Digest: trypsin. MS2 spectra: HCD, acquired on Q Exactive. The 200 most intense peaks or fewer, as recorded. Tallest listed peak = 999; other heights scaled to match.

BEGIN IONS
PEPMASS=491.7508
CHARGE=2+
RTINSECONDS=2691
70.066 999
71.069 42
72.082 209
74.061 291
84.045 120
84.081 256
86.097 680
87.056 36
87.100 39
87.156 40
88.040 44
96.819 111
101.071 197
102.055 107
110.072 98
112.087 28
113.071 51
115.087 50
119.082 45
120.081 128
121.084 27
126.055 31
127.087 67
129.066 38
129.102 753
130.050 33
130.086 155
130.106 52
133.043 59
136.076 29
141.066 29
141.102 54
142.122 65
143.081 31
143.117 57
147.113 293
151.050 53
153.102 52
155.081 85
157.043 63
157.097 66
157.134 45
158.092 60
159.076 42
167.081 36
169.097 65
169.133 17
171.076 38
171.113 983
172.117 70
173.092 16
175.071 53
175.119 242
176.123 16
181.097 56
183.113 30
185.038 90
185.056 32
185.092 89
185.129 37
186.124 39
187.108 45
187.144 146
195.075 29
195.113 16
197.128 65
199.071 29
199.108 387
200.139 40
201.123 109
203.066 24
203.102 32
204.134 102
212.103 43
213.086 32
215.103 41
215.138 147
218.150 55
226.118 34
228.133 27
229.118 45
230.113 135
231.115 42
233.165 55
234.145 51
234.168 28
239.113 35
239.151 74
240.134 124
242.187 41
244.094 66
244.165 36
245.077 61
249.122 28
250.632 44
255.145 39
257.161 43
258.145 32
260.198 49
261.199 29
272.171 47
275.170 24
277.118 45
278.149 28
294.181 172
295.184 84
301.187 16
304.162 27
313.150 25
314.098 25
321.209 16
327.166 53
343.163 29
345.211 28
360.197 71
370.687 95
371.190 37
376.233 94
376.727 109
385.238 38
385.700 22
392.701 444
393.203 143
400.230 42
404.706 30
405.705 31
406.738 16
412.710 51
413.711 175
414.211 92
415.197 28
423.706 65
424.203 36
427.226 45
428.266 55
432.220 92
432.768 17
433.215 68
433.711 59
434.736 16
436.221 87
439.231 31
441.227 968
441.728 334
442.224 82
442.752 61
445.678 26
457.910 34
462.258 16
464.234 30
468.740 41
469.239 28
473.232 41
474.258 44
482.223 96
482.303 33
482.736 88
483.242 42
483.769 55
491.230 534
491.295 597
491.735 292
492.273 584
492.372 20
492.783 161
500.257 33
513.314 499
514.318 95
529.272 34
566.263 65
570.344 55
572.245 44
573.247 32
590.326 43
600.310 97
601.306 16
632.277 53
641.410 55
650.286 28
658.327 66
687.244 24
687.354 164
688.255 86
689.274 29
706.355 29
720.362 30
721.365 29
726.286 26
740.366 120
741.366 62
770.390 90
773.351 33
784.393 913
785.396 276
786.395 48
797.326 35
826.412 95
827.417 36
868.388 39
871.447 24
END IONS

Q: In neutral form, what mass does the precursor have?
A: The calculation (m/z − 1.00728) × 2 returns 981.487 Da.

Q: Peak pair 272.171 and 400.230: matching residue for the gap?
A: Between the peaks lies a gap of 128.059, matching glutamine (Q), for which the residue mass is 128.059.

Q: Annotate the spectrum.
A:
y1: 175.119
y2: 272.171
y3: 400.230
y4: 529.272
y5: 600.310
y7: 784.393
y7 2+: 392.701
y8 2+: 441.227
b2: 199.108
y1-NH3: 158.092
y2-NH3: 255.145
y8-H2O 2+: 432.220
b2-H2O: 181.097
b3-H2O: 278.149
b5-H2O: 436.221
a1: 74.061
a2: 171.113
internal SA-H2O: 141.066
internal PS-CO: 157.097
internal SA: 159.076
internal PS-H2O: 167.081
internal PS: 185.092
internal PP: 195.113
internal QP: 226.118
internal PPSAE: 482.223
imm P: 70.066
imm E-H2O: 84.045
imm Q: 101.071
imm E: 102.055
imm R-NH3: 112.087
imm P 13C: 71.069
a2 13C: 172.117
y1 13C: 176.123
y7 2+ 13C: 393.203
y8 2+ 13C: 441.728
y7 13C: 785.396
y7 13C2: 786.395

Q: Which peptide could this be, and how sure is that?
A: TPPSAEQPR
Probability: 99%
Other candidates: none found